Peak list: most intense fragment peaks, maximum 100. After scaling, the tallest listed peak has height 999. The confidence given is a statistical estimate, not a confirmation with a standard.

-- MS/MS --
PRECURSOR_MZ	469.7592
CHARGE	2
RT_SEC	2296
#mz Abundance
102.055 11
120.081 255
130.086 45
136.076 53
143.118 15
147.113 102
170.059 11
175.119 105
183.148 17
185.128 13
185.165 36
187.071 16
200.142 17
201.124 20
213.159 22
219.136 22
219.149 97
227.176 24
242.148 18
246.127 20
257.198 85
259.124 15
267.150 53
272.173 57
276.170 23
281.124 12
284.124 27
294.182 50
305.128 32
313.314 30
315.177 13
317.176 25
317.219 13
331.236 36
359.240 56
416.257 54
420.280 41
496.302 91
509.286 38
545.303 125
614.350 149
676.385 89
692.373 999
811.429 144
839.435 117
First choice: VFFEQLR
Confidence in the match: high
Lower-ranked matches: none found
Modifications: none | Calculated mass: 937.5022 Da | Precursor error: +1.8 ppm | Share of listed intensity explained: 54% | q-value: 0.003 | Source protein: Conserved oligomeric Golgi complex subunit 6 (CHLRE_13g587750v5, A0A2K3D0V0) | Species: Chlamydomonas reinhardtii | Measured neutral mass: 937.504 Da
Assignments: 175.119 is y1 +R | 416.257 is y3 +QL | 545.303 is y4 +E | 692.373 is y5 +F | 839.435 is y6 +F | 219.149 is a2 | 242.148 is internal QL | 102.055 is imm(E) | 120.081 is imm(F)

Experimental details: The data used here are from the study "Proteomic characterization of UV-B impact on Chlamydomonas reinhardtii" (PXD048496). Material from Chlamydomonas reinhardtii was analysed. Conditions of this sample: material: cells, membrane-enriched pellet; treatment: UV-B; time: 16 h; medium: High Salt Medium. Digestion was done with trypsin. The experiment used Q Exactive HF as its mass spectrometer.